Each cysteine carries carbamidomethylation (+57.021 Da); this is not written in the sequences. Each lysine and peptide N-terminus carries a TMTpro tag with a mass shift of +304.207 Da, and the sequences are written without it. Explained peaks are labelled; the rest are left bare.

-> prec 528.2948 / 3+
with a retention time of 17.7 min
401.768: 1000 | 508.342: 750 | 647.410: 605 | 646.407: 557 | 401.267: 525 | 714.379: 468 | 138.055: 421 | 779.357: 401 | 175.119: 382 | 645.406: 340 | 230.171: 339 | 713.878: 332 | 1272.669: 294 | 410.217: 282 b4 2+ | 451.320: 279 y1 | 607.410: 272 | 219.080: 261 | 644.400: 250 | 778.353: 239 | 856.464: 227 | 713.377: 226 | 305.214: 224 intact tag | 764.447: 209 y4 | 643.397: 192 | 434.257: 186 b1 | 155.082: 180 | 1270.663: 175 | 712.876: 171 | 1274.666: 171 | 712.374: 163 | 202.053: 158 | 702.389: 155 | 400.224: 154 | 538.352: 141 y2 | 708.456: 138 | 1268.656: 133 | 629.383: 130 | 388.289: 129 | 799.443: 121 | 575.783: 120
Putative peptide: ENRDPESK
Reliability: probable, 90%
Alternatives: none
PTMs: only the fixed ones; Formula: C54[13C]14H113N15[15N]4O23; Matched intensity: 11%; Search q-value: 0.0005; Neutral mass: 1581.863 Da; Residues the ladder does not order: N2-D4, P5-E6

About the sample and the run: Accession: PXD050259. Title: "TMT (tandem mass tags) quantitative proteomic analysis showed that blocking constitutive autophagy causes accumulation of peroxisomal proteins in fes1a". The analysed material came from Arabidopsis thaliana. Experimental condition: material: seedlings; medium: MS solid medium. The digesting enzyme was trypsin. Fragment spectra were generated by HCD and measured on Q Exactive HF.